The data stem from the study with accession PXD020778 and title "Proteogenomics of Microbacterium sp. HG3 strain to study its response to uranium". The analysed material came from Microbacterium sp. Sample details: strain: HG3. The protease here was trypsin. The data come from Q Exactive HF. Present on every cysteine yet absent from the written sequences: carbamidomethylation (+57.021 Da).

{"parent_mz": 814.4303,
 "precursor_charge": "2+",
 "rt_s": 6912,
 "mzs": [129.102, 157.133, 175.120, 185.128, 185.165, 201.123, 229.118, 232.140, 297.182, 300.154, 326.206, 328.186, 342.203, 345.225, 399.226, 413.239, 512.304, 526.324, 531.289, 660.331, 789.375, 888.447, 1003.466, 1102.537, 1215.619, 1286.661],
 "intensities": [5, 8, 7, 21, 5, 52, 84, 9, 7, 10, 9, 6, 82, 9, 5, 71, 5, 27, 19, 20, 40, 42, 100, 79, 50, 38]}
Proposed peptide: DLLALVDVEEGELGR - near certain, 99%
Modifications: none
Molecular formula: C70H118N18O26
Calculated mass: 1626.8465 Da
Share of listed intensity explained: 96%
Cleavages seen: 12 of 14
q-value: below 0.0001
Measured neutral mass: 1626.846 Da
Order taken from the database: D1-L2, G11-E12
Fragment matches: 1003.47 -> y9, 229.12 -> b2, 342.20 -> b3, 1102.54 -> y10, 413.24 -> b4, 201.12 -> a2, 1215.62 -> y11, 888.45 -> y8, 789.38 -> y7, 1286.66 -> y12, 526.32 -> b5, 185.13 -> int LA, 660.33 -> y6, 531.29 -> y5, 300.15 -> int GEL, 232.14 -> y2, 345.23 -> y3, 157.13 -> int LA-CO, 175.12 -> y1, 328.19 -> int LVD, 399.23 -> int ALVD